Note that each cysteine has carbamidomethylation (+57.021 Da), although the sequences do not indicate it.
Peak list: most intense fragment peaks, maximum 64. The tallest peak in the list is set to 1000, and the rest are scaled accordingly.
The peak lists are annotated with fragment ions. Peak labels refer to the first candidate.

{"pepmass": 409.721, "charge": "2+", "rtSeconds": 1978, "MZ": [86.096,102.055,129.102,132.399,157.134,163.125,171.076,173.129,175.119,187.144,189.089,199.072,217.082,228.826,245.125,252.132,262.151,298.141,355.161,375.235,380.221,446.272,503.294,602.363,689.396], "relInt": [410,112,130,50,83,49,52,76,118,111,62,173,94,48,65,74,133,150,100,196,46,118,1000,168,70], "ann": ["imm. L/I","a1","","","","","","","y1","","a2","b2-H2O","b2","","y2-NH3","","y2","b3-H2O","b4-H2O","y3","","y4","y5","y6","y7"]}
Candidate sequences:
1) ESVGALSR	0.99
Modifications: none
Theoretical neutral mass: 817.4294 Da
Bonds covered: 7 of 7
Residues whose order the peaks leave open: none

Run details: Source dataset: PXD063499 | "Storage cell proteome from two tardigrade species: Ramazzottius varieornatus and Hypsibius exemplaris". Organisms in this study: Ramazzottius varieornatus and Hypsibius exemplaris. Experimental condition: material: storage cells; treatment: starved 48 h. Digestion of the proteins employed trypsin. Precursors were fragmented using HCD; instrument: Orbitrap Exploris 480.